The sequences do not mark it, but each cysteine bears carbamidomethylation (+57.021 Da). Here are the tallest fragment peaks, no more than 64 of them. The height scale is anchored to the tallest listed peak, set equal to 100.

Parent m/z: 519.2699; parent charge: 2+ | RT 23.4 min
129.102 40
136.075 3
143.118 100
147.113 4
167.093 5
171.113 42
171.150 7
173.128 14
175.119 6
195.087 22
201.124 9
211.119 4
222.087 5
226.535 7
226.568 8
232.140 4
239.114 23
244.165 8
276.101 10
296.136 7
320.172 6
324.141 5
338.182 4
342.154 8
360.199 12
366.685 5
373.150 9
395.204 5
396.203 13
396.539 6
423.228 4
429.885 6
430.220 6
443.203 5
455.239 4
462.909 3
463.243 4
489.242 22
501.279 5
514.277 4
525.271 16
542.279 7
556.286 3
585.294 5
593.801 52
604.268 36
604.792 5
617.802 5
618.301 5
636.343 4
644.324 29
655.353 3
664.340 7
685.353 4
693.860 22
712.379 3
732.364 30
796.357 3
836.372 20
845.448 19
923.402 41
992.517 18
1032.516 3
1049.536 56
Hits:
1. KIEEMYPK, 0.90
Mods: none; Theoretical neutral mass: 1036.5263 Da; Precursor error: -1.0 ppm; Matched intensity: 7%; Backbone bonds with an ion: 3 of 7; Protein: Monosaccharide ABC transporter ATP-binding protein, CUT2 family (Ferpe_0156, H9U9W6); Residues: 239-246; Protein's organism: Fervidobacterium pennivorans; Precursor neutral mass: 1036.525 Da; Residues the ladder does not order: K1-I2, E3-Y6
Ions assigned: 129.102: y1-H2O; 244.165: y2; 147.113: y1; 796.357: y6; 136.075: imm Y

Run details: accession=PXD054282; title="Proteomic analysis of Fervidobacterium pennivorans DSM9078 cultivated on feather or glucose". Source species: Fervidobacterium pennivorans DSM 9078. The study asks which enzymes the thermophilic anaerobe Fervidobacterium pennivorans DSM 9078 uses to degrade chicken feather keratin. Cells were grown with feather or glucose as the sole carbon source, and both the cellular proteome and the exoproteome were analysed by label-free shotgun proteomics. Sample details: strain: DSM 9078; genome: CP003260. Proteins were subjected to digestion with trypsin. Tandem mass spectra were obtained on Orbitrap Exploris 480.